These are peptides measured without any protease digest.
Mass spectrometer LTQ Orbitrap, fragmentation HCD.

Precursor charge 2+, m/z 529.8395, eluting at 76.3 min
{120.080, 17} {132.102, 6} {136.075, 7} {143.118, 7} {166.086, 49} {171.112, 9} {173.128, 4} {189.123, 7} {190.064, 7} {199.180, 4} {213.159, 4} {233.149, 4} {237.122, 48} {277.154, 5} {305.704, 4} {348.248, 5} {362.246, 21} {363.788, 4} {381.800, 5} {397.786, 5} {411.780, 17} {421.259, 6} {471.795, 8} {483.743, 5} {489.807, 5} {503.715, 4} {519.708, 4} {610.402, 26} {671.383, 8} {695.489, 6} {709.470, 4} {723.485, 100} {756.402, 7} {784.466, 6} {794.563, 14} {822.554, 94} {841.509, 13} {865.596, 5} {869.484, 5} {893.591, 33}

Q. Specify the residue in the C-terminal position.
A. Phenylalanine [F].

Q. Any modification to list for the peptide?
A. Modifications to report: none.

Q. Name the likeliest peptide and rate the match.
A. QRVLLLVAF (near certain, 98%)

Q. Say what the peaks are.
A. 166.086 (y1) | 237.122 (y2) | 610.402 (b5) | 305.704 (b5 2+) | 723.485 (b6) | 362.246 (b6 2+) | 822.554 (b7) | 411.780 (b7 2+) | 893.591 (b8) | 695.489 (a6) | 794.563 (a7) | 865.596 (a8) | 143.118 (internal VA-CO) | 171.112 (internal VA) | 213.159 (internal VL) | 120.080 (imm F)

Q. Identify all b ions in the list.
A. b5, b6, b7 and b8.

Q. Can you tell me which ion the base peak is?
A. For m/z 723.485, the assignment is b6: the first 6 residues (QRVLLL), charge 1+.